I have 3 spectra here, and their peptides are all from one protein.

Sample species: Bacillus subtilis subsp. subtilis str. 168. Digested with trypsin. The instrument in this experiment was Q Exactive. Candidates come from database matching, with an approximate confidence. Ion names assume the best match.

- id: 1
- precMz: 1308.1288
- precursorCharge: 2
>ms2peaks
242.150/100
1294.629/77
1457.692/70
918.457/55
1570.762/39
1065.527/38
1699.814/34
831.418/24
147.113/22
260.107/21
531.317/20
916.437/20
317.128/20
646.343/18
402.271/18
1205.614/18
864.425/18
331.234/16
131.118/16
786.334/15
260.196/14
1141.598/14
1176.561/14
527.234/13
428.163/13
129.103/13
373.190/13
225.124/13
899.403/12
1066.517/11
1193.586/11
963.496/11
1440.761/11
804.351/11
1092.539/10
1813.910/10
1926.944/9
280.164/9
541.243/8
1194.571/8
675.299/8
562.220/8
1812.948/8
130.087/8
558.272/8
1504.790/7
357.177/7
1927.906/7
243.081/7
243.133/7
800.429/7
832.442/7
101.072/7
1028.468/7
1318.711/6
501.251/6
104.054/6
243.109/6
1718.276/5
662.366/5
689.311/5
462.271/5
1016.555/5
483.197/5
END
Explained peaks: imm Q = 101.072; imm M = 104.054; y1-H2O = 129.103; y1-NH3 = 130.087; y1 = 147.113; b2-NH3 = 225.124; b2 = 242.150; LE internal = 243.133; QM internal = 260.107; y2 = 260.196; MQG internal = 317.128; y3 = 331.234; NLE internal = 357.177; b3 = 373.190; y4 = 402.271; b4 = 501.251; y5 = 531.317; b5-NH3 = 541.243; b5 = 558.272; y6 = 646.343; b6 = 689.311; b7-NH3 = 786.334; y8 = 831.418; b8-NH3 = 899.403; b8 = 916.437; y9 = 918.457; b9-NH3 = 1028.468; y10 = 1065.527; y11-NH3 = 1176.561; y11 = 1193.586; y12 = 1294.629; y13 = 1457.692; y14 = 1570.762; y15 = 1699.814; y17 = 1926.944
Candidate sequences:
1. LQMQGMNLELYTQFSGQDEAALK (99%)

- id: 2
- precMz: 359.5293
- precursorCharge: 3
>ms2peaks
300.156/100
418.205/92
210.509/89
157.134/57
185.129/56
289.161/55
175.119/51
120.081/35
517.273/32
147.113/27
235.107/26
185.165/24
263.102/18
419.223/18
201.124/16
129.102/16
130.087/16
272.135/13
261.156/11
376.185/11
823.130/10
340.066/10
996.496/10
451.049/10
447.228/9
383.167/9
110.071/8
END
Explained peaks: imm F = 120.081; a2 = 157.134; y1 = 175.119; b2 = 185.129; DF-CO internal = 235.107; DF internal = 263.102; y2-NH3 = 272.135; y2 = 289.161; b3 = 300.156; IDF internal = 376.185; y3 = 418.205; b4 = 447.228; y4 = 517.273
Candidate sequences:
1. AIDFLVENR (99%)

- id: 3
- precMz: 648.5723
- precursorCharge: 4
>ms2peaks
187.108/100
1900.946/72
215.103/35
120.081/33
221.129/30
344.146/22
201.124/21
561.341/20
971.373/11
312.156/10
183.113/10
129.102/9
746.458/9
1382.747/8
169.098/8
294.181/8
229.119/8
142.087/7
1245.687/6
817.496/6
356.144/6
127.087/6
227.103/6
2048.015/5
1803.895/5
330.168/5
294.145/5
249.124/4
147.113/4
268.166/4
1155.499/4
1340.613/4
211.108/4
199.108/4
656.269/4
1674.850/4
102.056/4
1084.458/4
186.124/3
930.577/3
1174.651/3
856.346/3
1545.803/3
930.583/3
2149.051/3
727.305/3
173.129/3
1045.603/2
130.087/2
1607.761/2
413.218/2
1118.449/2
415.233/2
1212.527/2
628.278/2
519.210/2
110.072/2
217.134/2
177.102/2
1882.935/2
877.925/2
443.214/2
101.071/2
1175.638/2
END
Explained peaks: imm E = 102.056; imm H = 110.072; imm F = 120.081; y1-H2O = 129.102; y1-NH3 = 130.087; y1 = 147.113; PA internal = 169.098; VT-CO internal = 173.129; VT-H2O internal = 183.113; GK internal = 186.124; a2 = 187.108; PE-CO internal = 199.108; VT internal = 201.124; VE-H2O internal = 211.108; b2 = 215.103; TF-CO internal = 221.129; PE internal = 227.103; VE internal = 229.119; TF internal = 249.124; PAV internal = 268.166; y2 = 294.181; EVT-H2O internal = 312.156; EVT internal = 330.168; b3 = 344.146; PEE internal = 356.144; PAVF internal = 415.233; b4 = 443.214; PEEY internal = 519.210; y5 = 561.341; PEEYH internal = 656.269; PEEYHA internal = 727.305; y7 = 746.458; y8 = 817.496; y9 = 930.577; y10 = 1045.603; y11 = 1174.651; y12 = 1245.687; y13 = 1382.747; y14 = 1545.803; y15 = 1674.850; y16 = 1803.895; y17-H2O = 1882.935; y17 = 1900.946; y18 = 2048.015; y19 = 2149.051
Candidate sequences:
1. DVEVTFPEEYHAEDLAGKPAVFK (99%)

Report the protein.
Trigger factor (tig, P80698).

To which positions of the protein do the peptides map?
DVEVTFPEEYHAEDLAGKPAVFK (214-236), LQMQGMNLELYTQFSGQDEAALK (324-346), AIDFLVENR (416-424).

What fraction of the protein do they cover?
Of the 424 residues in the protein, the peptides cover 55, or 13%.